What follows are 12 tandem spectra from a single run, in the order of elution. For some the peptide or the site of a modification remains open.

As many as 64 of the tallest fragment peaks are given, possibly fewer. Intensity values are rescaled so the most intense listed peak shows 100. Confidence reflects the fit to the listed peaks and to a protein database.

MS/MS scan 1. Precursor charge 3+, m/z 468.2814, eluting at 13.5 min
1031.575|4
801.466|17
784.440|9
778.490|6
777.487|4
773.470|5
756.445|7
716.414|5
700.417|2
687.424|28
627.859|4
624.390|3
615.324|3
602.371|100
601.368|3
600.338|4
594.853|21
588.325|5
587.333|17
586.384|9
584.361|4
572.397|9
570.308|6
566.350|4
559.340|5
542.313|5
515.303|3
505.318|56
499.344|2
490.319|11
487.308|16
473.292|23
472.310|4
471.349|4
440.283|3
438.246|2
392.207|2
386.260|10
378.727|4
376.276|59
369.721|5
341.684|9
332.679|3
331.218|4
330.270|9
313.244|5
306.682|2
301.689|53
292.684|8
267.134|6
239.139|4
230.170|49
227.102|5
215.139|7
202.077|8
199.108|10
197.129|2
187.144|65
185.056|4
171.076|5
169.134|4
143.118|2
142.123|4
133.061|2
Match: TIK[TMT6plex]DNPEK[TMT6plex]
Confidence: confident, 99%
Formula: C56[13C]8H109N13[15N]2O19; Theoretical neutral mass: 1401.8233 Da
Marked peaks:
- 187.144: a2
- 197.129: b2-H2O
- 199.108: int(PE-CO)
- 215.139: b2
- 227.102: int(PE)
- 230.170: cleaved tag
- 292.684: y3-H2O^2+
- 301.689: y3^2+
- 376.276: y1
- 471.349: int(IK[TMT6plex])
- 473.292: int(K[TMT6plex]D)
- 487.308: y2-H2O
- 505.318: y2
- 572.397: b3
- 584.361: y3-H2O
- 587.333: int(K[TMT6plex]DN)
- 594.853: y6^2+
- 602.371: y3
- 687.424: b4
- 700.417: int(IK[TMT6plex]DN)
- 716.414: y4
- 773.470: a5
- 784.440: b5-NH3
- 801.466: b5

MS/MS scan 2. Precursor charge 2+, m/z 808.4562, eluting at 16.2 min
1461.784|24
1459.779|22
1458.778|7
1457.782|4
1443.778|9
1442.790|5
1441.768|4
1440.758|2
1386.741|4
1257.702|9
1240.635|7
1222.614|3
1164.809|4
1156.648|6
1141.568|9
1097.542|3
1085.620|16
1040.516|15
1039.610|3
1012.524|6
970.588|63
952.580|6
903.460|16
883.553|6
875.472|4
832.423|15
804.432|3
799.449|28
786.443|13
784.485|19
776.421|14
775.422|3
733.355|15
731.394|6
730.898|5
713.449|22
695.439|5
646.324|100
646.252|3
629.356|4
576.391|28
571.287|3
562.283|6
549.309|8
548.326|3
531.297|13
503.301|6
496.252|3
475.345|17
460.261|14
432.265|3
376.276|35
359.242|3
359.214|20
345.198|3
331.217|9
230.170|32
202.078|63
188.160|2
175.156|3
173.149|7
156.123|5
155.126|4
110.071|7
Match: [TMT6plex]-ETAN[Deamidated]SVAHTVK[TMT6plex]
Confidence: confident, 99%
Formula: C64[13C]8H120N16[15N]2O23; Theoretical neutral mass: 1614.8983 Da
Marked peaks:
- 110.071: Imm-H
- 230.170: cleaved tag
- 331.217: a1
- 359.214: b1
- 376.276: y1
- 432.265: a2
- 460.261: b2
- 475.345: y2
- 503.301: a3
- 531.297: b3
- 562.283: b9-H2O^2+
- 571.287: b9^2+
- 576.391: y3
- 629.356: y10^2+
- 646.324: b4
- 695.439: y4-H2O
- 713.449: y4
- 733.355: b5
- 784.485: y5
- 799.449: p-H2O^2+
- 804.432: a6
- 832.423: b6
- 875.472: a7
- 883.553: y6
- 903.460: b7
- 952.580: y7-H2O
- 970.588: y7
- 1012.524: a8
- 1040.516: b8
- 1085.620: y8
- 1141.568: b9
- 1156.648: y9
- 1222.614: b10-H2O
- 1240.635: b10
- 1257.702: y10

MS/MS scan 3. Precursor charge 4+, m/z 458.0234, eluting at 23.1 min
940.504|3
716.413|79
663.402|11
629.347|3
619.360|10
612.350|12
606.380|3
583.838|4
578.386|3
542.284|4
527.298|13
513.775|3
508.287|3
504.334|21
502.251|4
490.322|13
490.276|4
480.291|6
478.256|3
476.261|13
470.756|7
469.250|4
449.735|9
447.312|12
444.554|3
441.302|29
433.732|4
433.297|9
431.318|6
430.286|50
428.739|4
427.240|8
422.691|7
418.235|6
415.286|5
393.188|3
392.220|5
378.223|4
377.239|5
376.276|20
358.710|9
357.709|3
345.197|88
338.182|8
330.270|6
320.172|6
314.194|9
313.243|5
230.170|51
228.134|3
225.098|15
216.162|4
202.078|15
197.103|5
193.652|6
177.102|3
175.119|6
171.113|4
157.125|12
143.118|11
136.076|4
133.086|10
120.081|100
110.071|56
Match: K[TMT6plex]TFGIISHPDAGK[TMT6plex]
Confidence: probable, 90%
Competing matches: [TMT6plex]-KTFGIISHPDAGK[TMT6plex] [unlikely, 5%]
The doubt is over which residue is modified.
Formula: C78[13C]8H139N19[15N]2O22; Theoretical neutral mass: 1828.0613 Da
Marked peaks (best match):
- 110.071: Imm-H
- 120.081: Imm-F
- 143.118: int(GI-CO)
- 171.113: int(GI)
- 197.103: int(SH-CO)
- 225.098: int(SH)
- 230.170: cleaved tag
- 320.172: int(ISH-H2O)
- 330.270: a1
- 338.182: int(ISH)
- 358.710: y5^2+
- 376.276: y1
- 415.286: y2-H2O
- 418.235: y6-H2O^2+
- 427.240: y6^2+
- 431.318: a2
- 433.297: y2
- 441.302: b2-H2O
- 470.756: y7^2+
- 480.291: b7-NH3^2+
- 504.334: y3
- 527.298: y8^2+
- 578.386: a3
- 583.838: y9^2+
- 606.380: b3
- 612.350: y10^2+
- 619.360: y4
- 663.402: b4
- 716.413: y5
- 940.504: y7

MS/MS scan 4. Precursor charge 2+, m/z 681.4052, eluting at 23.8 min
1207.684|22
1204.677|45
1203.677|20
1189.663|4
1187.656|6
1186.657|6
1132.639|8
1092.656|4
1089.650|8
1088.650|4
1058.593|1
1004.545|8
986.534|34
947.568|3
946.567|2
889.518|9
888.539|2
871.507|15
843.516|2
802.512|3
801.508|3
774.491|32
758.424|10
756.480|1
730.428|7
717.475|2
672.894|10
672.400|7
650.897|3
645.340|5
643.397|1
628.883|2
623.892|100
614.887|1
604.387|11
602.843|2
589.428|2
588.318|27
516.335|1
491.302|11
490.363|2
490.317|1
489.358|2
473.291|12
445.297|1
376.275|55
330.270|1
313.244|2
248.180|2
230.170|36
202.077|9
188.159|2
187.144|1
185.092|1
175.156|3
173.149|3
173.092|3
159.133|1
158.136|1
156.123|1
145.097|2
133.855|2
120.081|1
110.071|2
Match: DK[TMT6plex]DGILDK[TMT6plex]
Confidence: confident, 99%
Formula: C54[13C]8H106N12[15N]2O19; Theoretical neutral mass: 1360.7968 Da
Marked peaks:
- 230.170: cleaved tag
- 376.275: y1
- 445.297: a2
- 473.291: b2
- 491.302: y2
- 588.318: b3
- 604.387: y3
- 614.887: y7-H2O^2+
- 623.892: y7^2+
- 643.397: int(K[TMT6plex]DGI)
- 645.340: b4
- 672.400: p-H2O^2+
- 672.894: p-NH3^2+
- 717.475: y4
- 730.428: a5
- 756.480: y5-H2O
- 758.424: b5
- 774.491: y5
- 843.516: a6
- 871.507: b6
- 889.518: y6
- 986.534: b7

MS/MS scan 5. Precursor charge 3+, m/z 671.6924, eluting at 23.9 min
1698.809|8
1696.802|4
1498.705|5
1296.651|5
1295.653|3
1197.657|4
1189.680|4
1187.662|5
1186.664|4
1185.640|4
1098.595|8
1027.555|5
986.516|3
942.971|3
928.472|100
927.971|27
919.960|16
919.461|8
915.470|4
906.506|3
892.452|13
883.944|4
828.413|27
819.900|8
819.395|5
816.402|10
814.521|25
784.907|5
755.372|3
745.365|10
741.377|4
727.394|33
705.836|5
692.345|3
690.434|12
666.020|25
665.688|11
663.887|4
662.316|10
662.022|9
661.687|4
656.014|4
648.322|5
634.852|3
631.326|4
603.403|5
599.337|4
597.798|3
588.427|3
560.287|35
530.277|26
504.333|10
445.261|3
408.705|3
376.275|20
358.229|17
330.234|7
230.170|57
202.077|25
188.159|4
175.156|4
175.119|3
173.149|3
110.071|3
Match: [TMT6plex]-QSDANAVAVSESVQK[TMT6plex] and a sodium ion in place of a proton (+21.982 Da), position not fixed by the fragments
Confidence: probable, 90%
Marked peaks:
- 230.170: cleaved tag
- 330.234: a1
- 358.229: b1
- 376.275: y1
- 445.261: b2
- 504.333: y2
- 560.287: b3
- 599.337: y9^2+
- 603.403: y3
- 631.326: b4
- 634.852: y10^2+
- 665.688: p-H2O^3+
- 666.020: p-NH3^3+
- 690.434: y4
- 727.394: y12^2+
- 745.365: b5
- 784.907: y13^2+
- 816.402: b6
- 828.413: y14^2+
- 915.470: b7
- 986.516: b8
- 1027.555: y7
- 1098.595: y8
- 1197.657: y9

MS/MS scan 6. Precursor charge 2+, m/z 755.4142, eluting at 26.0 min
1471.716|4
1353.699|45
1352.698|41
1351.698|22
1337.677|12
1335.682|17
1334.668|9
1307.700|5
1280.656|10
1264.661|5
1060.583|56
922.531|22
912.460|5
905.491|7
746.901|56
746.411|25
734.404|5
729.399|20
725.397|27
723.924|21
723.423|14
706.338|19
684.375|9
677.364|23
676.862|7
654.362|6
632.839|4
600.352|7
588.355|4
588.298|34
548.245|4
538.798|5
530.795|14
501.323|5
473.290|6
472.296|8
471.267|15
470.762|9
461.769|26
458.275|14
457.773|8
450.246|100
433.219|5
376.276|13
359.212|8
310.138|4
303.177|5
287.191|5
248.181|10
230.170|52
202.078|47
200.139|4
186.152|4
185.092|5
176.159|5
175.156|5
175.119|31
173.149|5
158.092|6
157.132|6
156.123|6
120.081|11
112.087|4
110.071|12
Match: [TMT6plex]-GWDK[TMT6plex]DFGAR
Confidence: confident, 99%
Formula: C63[13C]8H106N16[15N]2O18; Theoretical neutral mass: 1508.8142 Da
Marked peaks:
- 112.087: Imm-R-NH3
- 120.081: Imm-F
- 158.092: y1-NH3
- 175.119: y1
- 230.170: cleaved tag
- 287.191: b1
- 303.177: y3
- 433.219: y4-NH3
- 450.246: y4
- 461.769: y6^2+
- 473.290: int(DK[TMT6plex])
- 530.795: b5^2+
- 548.245: y5-NH3
- 588.298: b3
- 632.839: b7^2+
- 746.411: p-H2O^2+
- 746.901: p-NH3^2+
- 922.531: y6
- 1060.583: b5
- 1264.661: b7

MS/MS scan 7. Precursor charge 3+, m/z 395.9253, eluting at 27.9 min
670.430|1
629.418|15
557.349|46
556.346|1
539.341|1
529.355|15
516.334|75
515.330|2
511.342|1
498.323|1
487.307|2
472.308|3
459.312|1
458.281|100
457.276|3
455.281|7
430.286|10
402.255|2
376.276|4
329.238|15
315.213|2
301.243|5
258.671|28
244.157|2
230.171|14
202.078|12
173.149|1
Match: [TMT6plex]-VEVLGT[Dehydrated]K[TMT6plex]
Confidence: probable, 90%
Formula: C49[13C]8H98N10[15N]2O14; Theoretical neutral mass: 1184.7535 Da
Marked peaks:
- 230.171: cleaved tag
- 258.671: y3^2+
- 301.243: a1
- 315.213: y4^2+
- 329.238: b1
- 376.276: y1
- 430.286: a2
- 458.281: b2
- 459.312: y2
- 498.323: y3-H2O
- 516.334: y3
- 529.355: a3
- 539.341: b3-H2O
- 557.349: b3
- 629.418: y4
- 670.430: b4

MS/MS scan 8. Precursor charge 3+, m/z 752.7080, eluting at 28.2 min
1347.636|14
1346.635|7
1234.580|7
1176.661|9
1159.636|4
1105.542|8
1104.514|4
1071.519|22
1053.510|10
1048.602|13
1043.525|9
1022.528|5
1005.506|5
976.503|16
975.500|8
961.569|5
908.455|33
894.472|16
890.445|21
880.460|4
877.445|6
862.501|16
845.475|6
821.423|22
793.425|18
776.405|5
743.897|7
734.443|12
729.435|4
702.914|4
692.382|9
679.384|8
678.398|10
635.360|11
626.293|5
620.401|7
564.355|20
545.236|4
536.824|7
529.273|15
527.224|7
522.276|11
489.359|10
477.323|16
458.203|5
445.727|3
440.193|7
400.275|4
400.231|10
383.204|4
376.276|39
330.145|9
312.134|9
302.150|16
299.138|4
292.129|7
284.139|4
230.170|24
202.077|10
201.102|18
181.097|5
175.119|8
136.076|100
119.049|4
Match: [TMT6plex]-YELGESYYQTNN[Deamidated]STK[TMT6plex]
Confidence: likely, 80%
Competing matches: [TMT6plex]-YELGESYYQTN[Deamidated]NSTK[TMT6plex] [unlikely, 20%]
The doubt is over which residue is modified.
Marked peaks (best match):
- 136.076: Imm-Y
- 230.170: cleaved tag
- 292.129: int(YQ)
- 376.276: y1
- 477.323: y2
- 522.276: b2
- 564.355: y3
- 635.360: b3
- 679.384: y4
- 692.382: b4
- 776.405: y5-NH3
- 793.425: y5
- 821.423: b5
- 877.445: y6-NH3
- 880.460: a6
- 890.445: b6-H2O
- 894.472: y6
- 908.455: b6
- 1005.506: y7-NH3
- 1022.528: y7
- 1043.525: a7
- 1053.510: b7-H2O
- 1071.519: b7
- 1234.580: b8

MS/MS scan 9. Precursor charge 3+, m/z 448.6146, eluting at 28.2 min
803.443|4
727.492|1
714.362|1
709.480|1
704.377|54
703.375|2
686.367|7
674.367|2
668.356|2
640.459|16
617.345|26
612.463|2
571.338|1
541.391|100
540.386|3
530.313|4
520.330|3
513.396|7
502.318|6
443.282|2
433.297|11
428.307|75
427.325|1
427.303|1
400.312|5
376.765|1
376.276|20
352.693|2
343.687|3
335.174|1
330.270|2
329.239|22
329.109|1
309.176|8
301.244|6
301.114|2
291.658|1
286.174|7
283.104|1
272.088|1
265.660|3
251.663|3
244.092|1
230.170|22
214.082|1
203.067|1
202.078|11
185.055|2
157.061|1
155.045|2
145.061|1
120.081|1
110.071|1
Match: [TMT6plex]-VVLVSDS[Dehydrated]GK[TMT6plex]
Confidence: likely, 65%
Competing matches: [TMT6plex]-VVLVSD[Dehydrated]SGK[TMT6plex] [unlikely, 25%]
The doubt is over which residue is modified.
Marked peaks (best match):
- 157.061: int(DS[Dehydrated]-CO)
- 185.055: int(DS[Dehydrated])
- 203.067: int(SD)
- 230.170: cleaved tag
- 251.663: y3^2+
- 272.088: int(SDS[Dehydrated])
- 301.244: a1
- 309.176: y4^2+
- 329.109: int(SDS[Dehydrated]G)
- 329.239: b1
- 343.687: y5-H2O^2+
- 352.693: y5^2+
- 376.276: y1
- 400.312: a2
- 428.307: b2
- 433.297: y2
- 502.318: y3
- 513.396: a3
- 541.391: b3
- 612.463: a4
- 617.345: y4
- 640.459: b4
- 686.367: y5-H2O
- 704.377: y5
- 709.480: b5-H2O
- 727.492: b5
- 803.443: y6

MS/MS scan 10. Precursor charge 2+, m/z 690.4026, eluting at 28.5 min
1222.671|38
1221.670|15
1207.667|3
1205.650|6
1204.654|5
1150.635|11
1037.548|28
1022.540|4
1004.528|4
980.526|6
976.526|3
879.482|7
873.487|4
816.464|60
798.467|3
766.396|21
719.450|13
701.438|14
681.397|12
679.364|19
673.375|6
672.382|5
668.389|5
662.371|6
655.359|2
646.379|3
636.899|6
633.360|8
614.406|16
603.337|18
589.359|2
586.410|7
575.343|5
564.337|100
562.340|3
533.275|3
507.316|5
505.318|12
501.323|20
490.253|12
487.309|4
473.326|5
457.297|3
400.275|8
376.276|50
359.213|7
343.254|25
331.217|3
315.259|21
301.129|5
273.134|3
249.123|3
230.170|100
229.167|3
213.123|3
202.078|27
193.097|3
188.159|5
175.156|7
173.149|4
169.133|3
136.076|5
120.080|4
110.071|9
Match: [TMT6plex]-IGTLSN[Deamidated]GMK[TMT6plex]
Confidence: confident, 99%
Formula: C54[13C]8H108N12[15N]2O18S; Theoretical neutral mass: 1378.7896 Da
Marked peaks:
- 230.170: cleaved tag
- 315.259: a1
- 343.254: b1
- 376.276: y1
- 400.275: b2
- 473.326: a3
- 501.323: b3
- 507.316: y2
- 564.337: y3
- 586.410: a4
- 614.406: b4
- 679.364: y4
- 681.397: p-H2O^2+
- 701.438: b5
- 766.396: y5
- 816.464: b6
- 873.487: b7
- 879.482: y6
- 976.526: a8
- 980.526: y7
- 1004.528: b8
- 1037.548: y8

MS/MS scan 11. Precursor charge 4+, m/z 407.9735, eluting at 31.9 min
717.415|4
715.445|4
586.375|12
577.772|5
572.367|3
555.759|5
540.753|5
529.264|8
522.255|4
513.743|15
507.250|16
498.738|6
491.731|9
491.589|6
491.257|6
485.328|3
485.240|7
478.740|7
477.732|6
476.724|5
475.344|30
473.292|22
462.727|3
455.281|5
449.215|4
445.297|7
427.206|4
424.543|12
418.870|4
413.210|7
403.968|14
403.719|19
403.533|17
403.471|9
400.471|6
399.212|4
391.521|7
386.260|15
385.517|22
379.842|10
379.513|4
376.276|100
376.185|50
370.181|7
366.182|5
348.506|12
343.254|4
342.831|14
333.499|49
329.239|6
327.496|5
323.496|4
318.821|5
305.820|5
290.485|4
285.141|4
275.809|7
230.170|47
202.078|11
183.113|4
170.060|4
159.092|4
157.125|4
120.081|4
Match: [TMT6plex]-VGSVTWEQVK[TMT6plex] with a calcium ion in place of two protons (+37.947 Da) (unlocalised)
Confidence: probable, 90%
Marked peaks:
- 159.092: Imm-W
- 230.170: cleaved tag
- 329.239: b1
- 376.276: y1
- 386.260: b2
- 403.471: p-H2O^4+
- 403.719: p-NH3^4+
- 403.968: p-NH3^4+ M+1
- 445.297: a3
- 455.281: b3-H2O
- 473.292: b3
- 475.344: y2
- 478.740: y5^2+
- 529.264: y6^2+
- 572.367: b4
- 586.375: y3-NH3

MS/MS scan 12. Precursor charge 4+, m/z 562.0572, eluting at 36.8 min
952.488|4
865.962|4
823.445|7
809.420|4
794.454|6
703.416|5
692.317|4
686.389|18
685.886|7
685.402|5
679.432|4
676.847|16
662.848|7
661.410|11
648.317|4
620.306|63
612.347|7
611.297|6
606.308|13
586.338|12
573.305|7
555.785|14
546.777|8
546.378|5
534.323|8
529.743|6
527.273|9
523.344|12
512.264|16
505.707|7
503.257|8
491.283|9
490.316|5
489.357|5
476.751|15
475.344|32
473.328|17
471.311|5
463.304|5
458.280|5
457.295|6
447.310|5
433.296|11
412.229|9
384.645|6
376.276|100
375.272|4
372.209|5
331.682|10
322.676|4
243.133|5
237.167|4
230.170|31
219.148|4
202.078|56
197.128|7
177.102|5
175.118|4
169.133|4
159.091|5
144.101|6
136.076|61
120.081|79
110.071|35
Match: [TMT6plex]-VN[Deamidated]ELHETGEIVN[Deamidated]GFVK[TMT6plex]
Confidence: probable, 95%
Formula: C95[13C]8H163N21[15N]2O32; Theoretical neutral mass: 2244.2044 Da
Marked peaks:
- 110.071: Imm-H
- 120.081: Imm-F
- 230.170: cleaved tag
- 243.133: int(EL)
- 376.276: y1
- 412.229: b5^2+
- 475.344: y2
- 476.751: b6^2+
- 527.273: b7^2+
- 546.777: b8-H2O^2+
- 555.785: b8^2+
- 573.305: b3
- 611.297: b9-H2O^2+
- 620.306: b9^2+
- 676.847: b10^2+
- 679.432: y4
- 686.389: b4
- 794.454: y5
- 823.445: b5
- 952.488: b6

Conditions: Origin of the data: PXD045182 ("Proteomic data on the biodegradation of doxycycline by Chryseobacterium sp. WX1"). Biological source: Chryseobacterium sp. P567. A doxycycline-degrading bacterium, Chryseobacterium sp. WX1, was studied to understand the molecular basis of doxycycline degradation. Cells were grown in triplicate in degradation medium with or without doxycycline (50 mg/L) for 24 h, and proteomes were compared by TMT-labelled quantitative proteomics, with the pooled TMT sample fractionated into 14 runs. Recorded for this sample: strain: WX1; material: cells; time: 24 h; medium: doxycycline degradation medium. Cleaved with trypsin. Tandem mass spectra were obtained on Orbitrap Exploris 480 by means of HCD fragmentation.